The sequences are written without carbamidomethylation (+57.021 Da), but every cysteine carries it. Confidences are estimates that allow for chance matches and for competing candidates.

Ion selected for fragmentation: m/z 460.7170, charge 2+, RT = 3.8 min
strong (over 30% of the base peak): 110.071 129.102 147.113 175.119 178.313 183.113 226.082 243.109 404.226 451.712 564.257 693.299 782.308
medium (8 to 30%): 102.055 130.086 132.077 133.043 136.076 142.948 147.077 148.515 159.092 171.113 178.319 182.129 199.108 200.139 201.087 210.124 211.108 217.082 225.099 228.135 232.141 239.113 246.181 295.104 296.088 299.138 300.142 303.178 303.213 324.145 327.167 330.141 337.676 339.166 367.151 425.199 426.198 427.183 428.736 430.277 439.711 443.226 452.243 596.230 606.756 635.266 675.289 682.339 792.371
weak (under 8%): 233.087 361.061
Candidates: {"QVECTGAR": "95%"}
Chemical formula: C35H61N13O14S | Intensity explained: 29% | Cleavages seen: 6 of 7 | Protein: Leucine-rich repeat-containing protein 15 (LRRC15, Q8TF66) | Species: Homo sapiens | Precursor neutral mass: 919.419 Da | Termini: one end was not made by the enzyme
Peak labels:
102.055: immonium E
133.043: immonium C(cam)
175.119: y1
200.139: a2
210.124: b2-H2O
211.108: b2-NH3
228.135: b2
303.178: y3
339.166: b3-H2O
404.226: y4
451.712: prec-H2O++
564.257: y5
693.299: y6
792.371: y7

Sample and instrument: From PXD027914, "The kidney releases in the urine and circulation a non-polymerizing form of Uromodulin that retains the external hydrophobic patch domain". Sample origin: Homo sapiens. Sample conditions: method: Orbitrap Fusion Lumos, trypsin digest, EThcD. Enzymatic digestion was performed using trypsin. The spectra were recorded with HCD fragmentation.